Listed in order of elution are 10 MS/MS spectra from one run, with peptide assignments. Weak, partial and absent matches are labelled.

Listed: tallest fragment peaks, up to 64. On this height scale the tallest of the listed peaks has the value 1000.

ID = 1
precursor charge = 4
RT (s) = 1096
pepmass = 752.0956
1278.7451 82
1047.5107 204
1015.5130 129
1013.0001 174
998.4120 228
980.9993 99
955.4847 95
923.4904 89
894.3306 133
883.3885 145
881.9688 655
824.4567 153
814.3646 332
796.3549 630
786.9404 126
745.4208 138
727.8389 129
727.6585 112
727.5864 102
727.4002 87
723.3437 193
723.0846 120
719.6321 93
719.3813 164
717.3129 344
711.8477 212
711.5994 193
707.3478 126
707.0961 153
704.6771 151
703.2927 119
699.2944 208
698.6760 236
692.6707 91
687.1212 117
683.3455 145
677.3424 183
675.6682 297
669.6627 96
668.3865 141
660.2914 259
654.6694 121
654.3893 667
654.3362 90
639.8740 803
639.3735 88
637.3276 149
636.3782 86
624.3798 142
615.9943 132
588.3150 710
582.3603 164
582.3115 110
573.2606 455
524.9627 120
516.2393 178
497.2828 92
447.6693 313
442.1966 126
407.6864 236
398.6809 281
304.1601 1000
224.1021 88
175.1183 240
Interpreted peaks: y(1) 175.1183; y(2) 304.1601; y(4) 516.2393; y(5) 573.2606; y(6) 660.2914; y(7) 717.3129; y(8) 814.3646; y(8)++ 407.6864; b(5)++ 582.3603; b(6) 1278.7451; b(6)++ 639.8740; b(7)++ 668.3865; b(9)++ 745.4208; b(9)+++ 497.2828; b(11)++ 824.4567; b(12)++ 881.9688; b(12)+++ 588.3150; b(13)++ 955.4847; b(13)+++ 637.3276; b(14)++ 1013.0001; b(14)+++ 675.6682; y(8)-H2O 796.3549; y(8)-H2O++ 398.6809; y(9)-H3PO4 883.3885; y(9)-H3PO4++ 442.1966; y(10)-H3PO4 998.4120; b(10)-H2O++ 786.9404; b(15)-H3PO4++ 1047.5107
Peptide call: [TMT6plex]-K[TMT6plex]RPWHDGPGTGDM[Oxidation]DS[Phospho]PGSGPDER 0.85 or [TMT6plex]-K[TMT6plex]RPWHDGPGTGDM[Oxidation]DSPGS[Phospho]GPDER 0.15
Same sequence; the site is what is uncertain.
Monoisotopic mass: 3004.3540 Da
Explained intensity: 61%
Bond coverage: 15 of 22
Protein match: Pre-mRNA 3' end processing protein WDR33 isoform X1 (wdr33, A0AC58GQY6)
Organism: Danio rerio
Residues whose order the peaks leave open: K1-H5, P8-G9, T10-G11, P20-D21

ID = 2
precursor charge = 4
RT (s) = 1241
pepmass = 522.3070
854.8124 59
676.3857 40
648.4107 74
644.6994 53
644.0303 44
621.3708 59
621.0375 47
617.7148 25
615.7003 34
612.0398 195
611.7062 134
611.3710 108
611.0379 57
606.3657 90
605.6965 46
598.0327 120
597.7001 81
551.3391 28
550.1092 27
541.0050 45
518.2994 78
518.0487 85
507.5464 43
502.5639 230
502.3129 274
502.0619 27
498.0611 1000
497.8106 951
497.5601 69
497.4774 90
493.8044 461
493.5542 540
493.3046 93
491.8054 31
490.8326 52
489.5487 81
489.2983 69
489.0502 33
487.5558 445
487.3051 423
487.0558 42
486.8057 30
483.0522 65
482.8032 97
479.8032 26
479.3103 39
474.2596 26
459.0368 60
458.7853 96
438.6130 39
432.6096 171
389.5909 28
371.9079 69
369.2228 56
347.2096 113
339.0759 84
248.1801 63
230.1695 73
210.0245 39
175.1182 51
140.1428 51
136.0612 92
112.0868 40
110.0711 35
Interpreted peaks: y(1) 175.1182; y(3) 369.2228; y(6)++ 347.2096; b(4)++ 479.3103; b(5)+++ 371.9079; y(6)-NH3 676.3857; b(7)-H3PO4++ 648.4107; p-H3PO4++++ 497.8106; p-NH3++++ 518.0487; R-NH3 immonium 112.0868; cleaved tag 230.1695; p-H3PO4++++ isotope 498.0611; p-NH3++++ isotope 518.2994
Peptide call: [TMT6plex]-IK[TMT6plex]QERLS[Phospho]PARPPR 0.99
Monoisotopic mass: 2085.1978 Da
Explained intensity: 34%
Bond coverage: 5 of 12
Protein match: Smad nuclear-interacting protein (snip1, Q4V8W8)
Organism: Danio rerio
Residues whose order the peaks leave open: I1-E4, L6-S7, P8-R10

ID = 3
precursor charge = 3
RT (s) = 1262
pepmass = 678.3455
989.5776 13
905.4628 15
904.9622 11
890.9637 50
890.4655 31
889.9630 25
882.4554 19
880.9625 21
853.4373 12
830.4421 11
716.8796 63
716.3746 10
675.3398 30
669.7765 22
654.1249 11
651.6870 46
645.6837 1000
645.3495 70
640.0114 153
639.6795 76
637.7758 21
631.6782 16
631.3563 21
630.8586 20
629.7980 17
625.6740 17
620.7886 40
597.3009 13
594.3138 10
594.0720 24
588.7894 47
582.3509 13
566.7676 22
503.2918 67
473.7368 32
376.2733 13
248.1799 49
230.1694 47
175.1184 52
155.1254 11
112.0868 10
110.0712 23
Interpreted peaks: y(1) 175.1184; y(5) 503.2918; y(7) 675.3398; y(9)++ 473.7368; y(11)++ 566.7676; b(5)-H3PO4 989.5776; b(7)-H3PO4++ 630.8586; b(9)-H3PO4++ 716.8796; b(12)-H3PO4++ 830.4421; b(13)-H3PO4++ 880.9625; p-H3PO4+++ 645.6837; R-NH3 immonium 112.0868; cleaved tag 230.1694; b(7)-H3PO4++ isotope 631.3563
Peptide call: [TMT6plex]-FK[TMT6plex]S[Phospho]ADRDGDGVATR 0.90
Monoisotopic mass: 2032.0145 Da
Explained intensity: 62%
Bond coverage: 5 of 13
Protein match: Reticulocalbin 3, EF-hand calcium binding domain (rcn3, Q6IQR6)
Organism: Danio rerio
Residues whose order the peaks leave open: F1-S3, A4-D5, R6-D7, G8-D9, G10-T13

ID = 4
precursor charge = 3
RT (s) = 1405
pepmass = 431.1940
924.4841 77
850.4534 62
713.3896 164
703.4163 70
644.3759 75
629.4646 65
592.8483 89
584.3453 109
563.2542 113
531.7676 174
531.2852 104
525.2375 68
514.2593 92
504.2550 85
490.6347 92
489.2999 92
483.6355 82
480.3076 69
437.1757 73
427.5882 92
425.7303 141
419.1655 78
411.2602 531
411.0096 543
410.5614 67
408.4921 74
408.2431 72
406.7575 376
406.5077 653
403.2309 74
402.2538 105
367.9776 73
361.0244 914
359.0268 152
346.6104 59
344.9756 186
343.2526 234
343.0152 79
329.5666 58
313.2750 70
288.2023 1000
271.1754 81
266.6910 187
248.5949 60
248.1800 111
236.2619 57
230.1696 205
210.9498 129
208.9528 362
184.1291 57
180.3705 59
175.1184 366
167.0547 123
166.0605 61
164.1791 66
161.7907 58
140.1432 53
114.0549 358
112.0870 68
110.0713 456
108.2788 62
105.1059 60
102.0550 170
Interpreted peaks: y(1) 175.1184; y(2) 288.2023; y(3) 403.2309; y(4) 531.2852; y(5) 644.3759; y(8)++ 525.2375; b(1) 114.0549; y(2)-NH3 271.1754; y(4)-NH3 514.2593; y(6)-H3PO4 713.3896; y(7)-H3PO4 850.4534; y(7)-H3PO4++ 425.7303; E immonium 102.0550; H immonium 110.0713; R-NH3 immonium 112.0870
Peptide call: [Acetyl]-AETHS[Phospho]LQDLR 0.99
Monoisotopic mass: 1290.5605 Da
Explained intensity: 31%
Bond coverage: 7 of 9
Protein match: Golgin subfamily A member 7 (golga7, A8E5H4)
Organism: Danio rerio
Residues whose order the peaks leave open: T3-S5

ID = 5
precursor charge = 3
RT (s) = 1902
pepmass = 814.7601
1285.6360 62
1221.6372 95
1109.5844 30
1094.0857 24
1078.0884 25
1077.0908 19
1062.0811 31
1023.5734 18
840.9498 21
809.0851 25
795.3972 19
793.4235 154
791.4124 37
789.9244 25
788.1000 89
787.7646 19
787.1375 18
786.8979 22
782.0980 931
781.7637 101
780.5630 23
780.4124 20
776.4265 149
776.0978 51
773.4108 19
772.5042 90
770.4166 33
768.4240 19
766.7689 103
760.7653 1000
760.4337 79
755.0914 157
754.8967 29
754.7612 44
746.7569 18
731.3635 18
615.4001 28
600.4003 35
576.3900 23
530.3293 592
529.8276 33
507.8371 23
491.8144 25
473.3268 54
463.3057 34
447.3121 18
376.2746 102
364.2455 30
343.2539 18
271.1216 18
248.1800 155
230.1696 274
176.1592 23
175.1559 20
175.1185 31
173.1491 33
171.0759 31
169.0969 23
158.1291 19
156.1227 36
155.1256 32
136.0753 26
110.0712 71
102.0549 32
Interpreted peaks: y(1) 376.2746; y(2) 463.3057; y(3) 576.3900; y(5) 772.5042; y(7)++ 530.3293; b(1) 343.2539; b(3) 600.4003; b(7)-H3PO4 1023.5734; b(9)-H3PO4 1285.6360; b(11)-H3PO4++ 786.8979; p-H3PO4+++ 782.0980; p-CH4SO+++ 793.4235; p-NH3+++ 809.0851; p++ 1221.6372; E immonium 102.0549; cleaved tag 230.1696
Peptide call: [TMT6plex]-LTRPQS[Phospho]EM[Oxidation]DMRPVLSK[TMT6plex] 0.95
Monoisotopic mass: 2441.2577 Da
Explained intensity: 46%
Bond coverage: 7 of 15
Protein match: Phosphatase and actin regulator 4 (phactr4a, A0AB13A991)
Organism: Danio rerio
Residues whose order the peaks leave open: T2-R3, P4-D9, M10-R11, P12-V13

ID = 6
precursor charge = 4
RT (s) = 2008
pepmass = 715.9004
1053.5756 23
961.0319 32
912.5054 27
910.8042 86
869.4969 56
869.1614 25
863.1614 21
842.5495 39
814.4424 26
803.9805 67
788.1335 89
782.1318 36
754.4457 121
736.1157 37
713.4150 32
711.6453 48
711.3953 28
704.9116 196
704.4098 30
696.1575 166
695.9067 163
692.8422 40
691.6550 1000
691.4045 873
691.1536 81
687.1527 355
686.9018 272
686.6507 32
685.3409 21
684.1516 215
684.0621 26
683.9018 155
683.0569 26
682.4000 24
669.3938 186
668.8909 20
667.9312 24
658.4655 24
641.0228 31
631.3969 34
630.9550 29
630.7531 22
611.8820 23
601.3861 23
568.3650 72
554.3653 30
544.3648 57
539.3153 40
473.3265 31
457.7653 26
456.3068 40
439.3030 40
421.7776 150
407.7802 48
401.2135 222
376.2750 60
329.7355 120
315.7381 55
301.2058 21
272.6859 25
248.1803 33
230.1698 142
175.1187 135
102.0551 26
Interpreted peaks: y(1) 175.1187; y(3) 401.2135; b(1) 301.2058; b(2) 658.4655; b(2)++ 329.7355; b(4) 842.5495; b(4)++ 421.7776; b(7)++ 568.3650; b(8)++ 611.8820; b(9)++ 669.3938; b(10)++ 704.9116; b(11)++ 754.4457; b(12)++ 803.9805; b(15)+++ 736.1157; y(6)-H3PO4++ 457.7653; y(11)-H3PO4++ 713.4150; y(13)-H3PO4++ 814.4424; y(15)-H3PO4++ 912.5054; y(16)-H3PO4++ 961.0319; b(10)-H2O++ 695.9067; p-H3PO4++++ 691.4045; p-H2O++++ 711.3953; p-NH3++++ 711.6453; E immonium 102.0551; cleaved tag 230.1698; p-H3PO4++++ isotope 691.6550
Peptide call: [TMT6plex]-AK[TMT6plex]PSPPVSDAVVIEK[TMT6plex]SS[Phospho]PER 0.85 or [TMT6plex]-AK[TMT6plex]PSPPVSDAVVIEK[TMT6plex]S[Phospho]SPER 0.15
Same sequence; the site is what is uncertain.
Monoisotopic mass: 2859.5716 Da
Explained intensity: 61%
Bond coverage: 12 of 19
Protein match: Zinc finger CCCH domain-containing protein 11A isoform X1 (zc3h11a, A0AC58GPE8)
Organism: Danio rerio
Residues whose order the peaks leave open: P3-S4, P5-V7, I13-K15, S16-S17, P18-E19

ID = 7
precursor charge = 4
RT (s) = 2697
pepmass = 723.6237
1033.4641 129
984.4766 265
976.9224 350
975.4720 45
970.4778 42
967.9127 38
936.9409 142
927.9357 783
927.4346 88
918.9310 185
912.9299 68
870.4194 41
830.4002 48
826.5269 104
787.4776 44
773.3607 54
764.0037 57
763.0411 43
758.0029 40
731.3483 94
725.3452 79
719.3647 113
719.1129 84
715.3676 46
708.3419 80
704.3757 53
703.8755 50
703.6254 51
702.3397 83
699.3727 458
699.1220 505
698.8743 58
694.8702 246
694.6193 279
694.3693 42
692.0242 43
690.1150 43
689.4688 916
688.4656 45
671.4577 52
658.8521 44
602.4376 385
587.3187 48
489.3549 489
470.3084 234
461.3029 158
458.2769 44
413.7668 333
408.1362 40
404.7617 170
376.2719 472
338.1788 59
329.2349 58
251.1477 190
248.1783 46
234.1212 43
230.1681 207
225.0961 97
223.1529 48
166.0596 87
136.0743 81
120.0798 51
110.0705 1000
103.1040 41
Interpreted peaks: y(1) 376.2719; y(2) 489.3549; y(3) 602.4376; y(4) 689.4688; y(5) 826.5269; y(5)++ 413.7668; y(6)++ 470.3084; b(1) 329.2349; b(2) 458.2769; b(3) 587.3187; b(9)++ 773.3607; b(12)++ 976.9224; b(13)++ 1033.4641; b(15)+++ 764.0037; y(4)-H2O 671.4577; y(5)-H2O++ 404.7617; y(6)-H2O++ 461.3029; b(6)-H3PO4 830.4002; b(8)-H3PO4++ 658.8521; b(11)-H3PO4++ 870.4194; b(12)-H3PO4++ 927.9357; b(12)-H2O++ 967.9127; b(13)-H3PO4++ 984.4766; p-H3PO4++++ 699.1220; p-H2O++++ 719.1129; p-NH3++++ 719.3647; int(IH-CO) 223.1529; int(HS) 225.0961; int(IH) 251.1477; int(IHS) 338.1788; int(YED) 408.1362; H immonium 110.0705; Y immonium 136.0743; cleaved tag 230.1681; p-H3PO4++++ isotope 699.3727
Peptide call: [TMT6plex]-VEES[Phospho]SSK[TMT6plex]EMYEDIHSLIK[TMT6plex] 0.60 or [TMT6plex]-VEESS[Phospho]SK[TMT6plex]EMYEDIHSLIK[TMT6plex] 0.25 or [TMT6plex]-VEESSS[Phospho]K[TMT6plex]EMYEDIHSLIK[TMT6plex] 0.15
Same sequence; the site is what is uncertain.
Protein match: Complement component C9 (c9, B8A565)
Organism: Danio rerio

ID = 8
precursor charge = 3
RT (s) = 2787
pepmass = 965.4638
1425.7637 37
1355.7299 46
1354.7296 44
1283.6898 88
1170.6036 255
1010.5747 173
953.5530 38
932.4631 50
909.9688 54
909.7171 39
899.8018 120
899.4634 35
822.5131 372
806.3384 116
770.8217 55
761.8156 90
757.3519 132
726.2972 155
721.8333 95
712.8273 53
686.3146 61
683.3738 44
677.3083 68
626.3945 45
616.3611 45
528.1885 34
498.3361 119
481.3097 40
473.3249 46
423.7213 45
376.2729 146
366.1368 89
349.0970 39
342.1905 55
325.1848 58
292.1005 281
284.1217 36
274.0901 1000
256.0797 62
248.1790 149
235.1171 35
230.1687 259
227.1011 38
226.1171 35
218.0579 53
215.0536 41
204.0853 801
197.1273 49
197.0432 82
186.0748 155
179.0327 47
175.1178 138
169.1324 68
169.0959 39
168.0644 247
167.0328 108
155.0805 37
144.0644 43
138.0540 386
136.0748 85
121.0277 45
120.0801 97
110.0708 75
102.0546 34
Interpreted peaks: y(1) 175.1178; y(4) 498.3361; y(5) 626.3945; y(7) 822.5131; y(8) 953.5530; y(9) 1010.5747; y(10) 1170.6036; y(11) 1283.6898; y(12) 1354.7296; y(13) 1425.7637; b(10)++ 770.8217; b(11)++ 806.3384; y(4)-NH3 481.3097; b(4)-H3PO4 683.3738; b(4)-H3PO4++ 342.1905; b(5)-H3PO4++ 423.7213; b(9)-H3PO4++ 686.3146; b(9)-H2O++ 726.2972; b(10)-H3PO4++ 721.8333; b(10)-H2O++ 761.8156; b(11)-H3PO4++ 757.3519; int(PVQ) 325.1848; int(C[Carbamidomethyl]GM) 349.0970; Y immonium 136.0748; cleaved tag 230.1687; y(12) isotope 1355.7299
Peptide call: [TMT6plex]-RNNS[Phospho]YTC[Carbamidomethyl]YTAAIC[Carbamidomethyl]GMPVQPLLR 0.98
Monoisotopic mass: 2893.3641 Da
Explained intensity: 36%
Bond coverage: 10 of 21
Protein match: Sodium-dependent phosphate transporter 2 isoform X1 (slc20a2, A0AC58G7F3)
Organism: Danio rerio
Residues whose order the peaks leave open: R1-T9, P16-V17, P19-L21

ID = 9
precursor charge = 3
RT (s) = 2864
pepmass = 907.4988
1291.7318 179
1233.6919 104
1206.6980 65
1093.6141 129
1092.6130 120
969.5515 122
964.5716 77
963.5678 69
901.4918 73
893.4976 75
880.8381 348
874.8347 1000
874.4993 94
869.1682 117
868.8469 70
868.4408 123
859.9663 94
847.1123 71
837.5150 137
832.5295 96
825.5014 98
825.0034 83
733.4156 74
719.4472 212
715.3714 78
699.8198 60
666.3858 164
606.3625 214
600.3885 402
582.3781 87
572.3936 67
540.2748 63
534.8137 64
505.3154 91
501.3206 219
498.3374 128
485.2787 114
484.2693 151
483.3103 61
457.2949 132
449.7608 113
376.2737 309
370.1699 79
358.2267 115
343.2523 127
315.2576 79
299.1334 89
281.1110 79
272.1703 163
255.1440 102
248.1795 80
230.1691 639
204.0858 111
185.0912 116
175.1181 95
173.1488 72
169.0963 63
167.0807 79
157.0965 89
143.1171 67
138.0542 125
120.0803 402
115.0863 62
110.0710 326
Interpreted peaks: y(1) 175.1181; y(2) 272.1703; y(4) 498.3374; y(7) 837.5150; y(12) 1291.7318; y(13)++ 825.0034; b(1) 358.2267; b(8)++ 715.3714; y(2)-NH3 255.1440; b(3)-H3PO4 484.2693; b(8)-H3PO4++ 666.3858; b(13)-H3PO4++ 893.4976; p-H3PO4+++ 874.8347; p-H2O+++ 901.4918; int(IEK[TMT6plex]-H2O) 582.3781; int(IEK[TMT6plex]) 600.3885; F immonium 120.0803; cleaved tag 230.1691; y(13)++ isotope 825.5014
Peptide call: [TMT6plex]-QGS[Phospho]FTIEK[TMT6plex]PSGNVPIELIPR 0.80 or [TMT6plex]-QGSFT[Phospho]IEK[TMT6plex]PSGNVPIELIPR 0.05
Same sequence; the site is what is uncertain.
Protein match: Centrosomal protein of 170 kDa isoform X1 (cep170aa, A0AC58H4C3)
Organism: Danio rerio

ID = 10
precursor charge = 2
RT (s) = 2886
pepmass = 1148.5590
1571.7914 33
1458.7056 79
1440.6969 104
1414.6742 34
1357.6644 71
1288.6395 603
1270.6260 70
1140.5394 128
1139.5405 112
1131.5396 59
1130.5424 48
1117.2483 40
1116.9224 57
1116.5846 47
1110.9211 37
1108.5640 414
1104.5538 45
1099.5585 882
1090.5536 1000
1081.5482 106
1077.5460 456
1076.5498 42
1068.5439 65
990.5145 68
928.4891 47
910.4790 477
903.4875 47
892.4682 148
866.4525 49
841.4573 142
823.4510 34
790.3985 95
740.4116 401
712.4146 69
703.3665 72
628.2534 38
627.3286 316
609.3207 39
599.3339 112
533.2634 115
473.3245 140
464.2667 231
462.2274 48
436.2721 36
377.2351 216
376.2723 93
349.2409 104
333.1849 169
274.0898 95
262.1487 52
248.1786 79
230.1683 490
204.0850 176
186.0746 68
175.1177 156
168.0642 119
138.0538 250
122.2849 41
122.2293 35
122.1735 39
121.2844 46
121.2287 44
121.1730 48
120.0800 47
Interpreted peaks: y(1) 175.1177; y(2) 262.1487; y(3) 333.1849; y(4) 462.2274; y(5) 533.2634; y(7) 703.3665; y(8) 790.3985; y(9) 903.4875; y(10) 990.5145; y(11) 1104.5538; y(13) 1288.6395; b(1) 377.2351; b(2) 464.2667; b(3) 627.3286; b(4) 740.4116; b(5) 841.4573; y(13)-H2O 1270.6260; y(14)-H3PO4 1357.6644; y(15)-H3PO4 1458.7056; y(16)-H3PO4 1571.7914; b(3)-H2O 609.3207; b(5)-H2O 823.4510; b(6)-H3PO4 910.4790; a(1) 349.2409; a(2) 436.2721; a(3) 599.3339; a(4) 712.4146; p-H3PO4++ 1099.5585; p-H2O++ 1139.5405; F immonium 120.0800; cleaved tag 230.1683
Peptide call: [TMT6plex]-FSYLTS[Phospho]PSNSLSGIAEASR 0.95
Monoisotopic mass: 2295.0987 Da
Explained intensity: 56%
Bond coverage: 16 of 18
Protein match: Uncharacterized protein crybg2 isoform X1 (crybg2, A0A8M3AL91)
Organism: Danio rerio
Residues whose order the peaks leave open: P7-S8, G13-I14

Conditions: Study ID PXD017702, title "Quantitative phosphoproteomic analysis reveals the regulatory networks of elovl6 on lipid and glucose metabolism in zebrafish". Derived from Danio rerio. Experimental condition: material: liver; extract: IMAC phosphopeptide enrichment; tmt mix: wild type and elovl6 knockout livers. Proteins were cut into peptides with trypsin. Peptides were fragmented with HCD and the spectra were recorded on Q Exactive Plus.